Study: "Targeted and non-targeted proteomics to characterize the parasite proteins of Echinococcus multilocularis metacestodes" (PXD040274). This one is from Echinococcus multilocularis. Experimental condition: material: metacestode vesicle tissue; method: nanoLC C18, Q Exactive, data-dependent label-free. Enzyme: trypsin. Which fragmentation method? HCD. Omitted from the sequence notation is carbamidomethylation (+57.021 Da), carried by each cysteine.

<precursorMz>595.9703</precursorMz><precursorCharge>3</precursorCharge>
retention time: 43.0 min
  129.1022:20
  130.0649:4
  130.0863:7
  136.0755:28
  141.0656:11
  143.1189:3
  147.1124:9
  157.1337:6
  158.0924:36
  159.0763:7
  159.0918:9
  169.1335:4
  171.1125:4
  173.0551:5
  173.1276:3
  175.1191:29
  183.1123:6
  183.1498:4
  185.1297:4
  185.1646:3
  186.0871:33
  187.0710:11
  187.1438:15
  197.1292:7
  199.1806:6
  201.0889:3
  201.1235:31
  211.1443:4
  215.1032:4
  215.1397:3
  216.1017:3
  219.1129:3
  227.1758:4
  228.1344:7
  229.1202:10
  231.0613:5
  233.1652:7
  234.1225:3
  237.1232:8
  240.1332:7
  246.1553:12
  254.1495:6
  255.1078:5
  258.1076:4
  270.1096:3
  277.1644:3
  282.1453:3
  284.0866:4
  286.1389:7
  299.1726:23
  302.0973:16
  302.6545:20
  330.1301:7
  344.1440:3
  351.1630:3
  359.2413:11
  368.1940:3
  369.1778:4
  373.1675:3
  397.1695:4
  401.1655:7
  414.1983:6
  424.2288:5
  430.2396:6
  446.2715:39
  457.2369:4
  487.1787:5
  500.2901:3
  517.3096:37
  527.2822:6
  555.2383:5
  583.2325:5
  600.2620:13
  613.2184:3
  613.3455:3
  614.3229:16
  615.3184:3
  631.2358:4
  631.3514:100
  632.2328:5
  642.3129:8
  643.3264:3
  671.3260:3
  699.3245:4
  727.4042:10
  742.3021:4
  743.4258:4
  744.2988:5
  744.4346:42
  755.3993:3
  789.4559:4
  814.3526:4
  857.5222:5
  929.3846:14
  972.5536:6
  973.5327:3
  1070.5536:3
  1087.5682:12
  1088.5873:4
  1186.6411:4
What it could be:
* NAIDGEVDDLLNASLAR	0.99
Calculated mass: 1784.8905 Da
Mass error: -0.8 ppm
Explained intensity: 68%
Bond coverage: 14 of 16
Protein: ATP dependent zinc metalloprotease YME1 (EmuJ_000847400, A0A068YC81)
Organism: Echinococcus multilocularis
Residues whose order the peaks leave open: N1-A2, G5-E6
Peak labels: y_1 at 175.1191, y_2 at 246.1553, y_3 at 359.2413, y_4 at 446.2715, y_5 at 517.3096, y_6 at 631.3514, y_7 at 744.4346, y_8 at 857.5222, y_9 at 972.5536, y_10 at 1087.5682, y_11 at 1186.6411, b_2 at 186.0871, b_3 at 299.1726, b_4 at 414.1983, b_6 at 600.2620, b_7 at 699.3245, b_8 at 814.3526, b_9 at 929.3846, y_6-H2O at 613.3455, y_6-NH3 at 614.3229, y_7-NH3 at 727.4042, y_10-NH3 at 1070.5536, b_3-NH3 at 282.1453, b_4-NH3 at 397.1695, b_6-NH3 at 583.2325, a_2 at 158.0924, int(AS-H2O) at 141.0656, int(AI-CO) at 157.1337, int(AS) at 159.0763, int(DG) at 173.0551, int(SL-CO) at 173.1276, int(SL-H2O) at 183.1123, int(AI) at 185.1297, int(GE) at 187.0710, int(LL-CO) at 199.1806, int(SL) at 201.1235, int(VD) at 215.1032, int(LL) at 227.1758, int(LN) at 228.1344, int(ID) at 229.1202, int(DD) at 231.0613, int(DGE-H2O) at 284.0866, int(IDG) at 286.1389, int(DGE) at 302.0973, int(VDD) at 330.1301, int(EVD) at 344.1440, int(DGEV) at 401.1655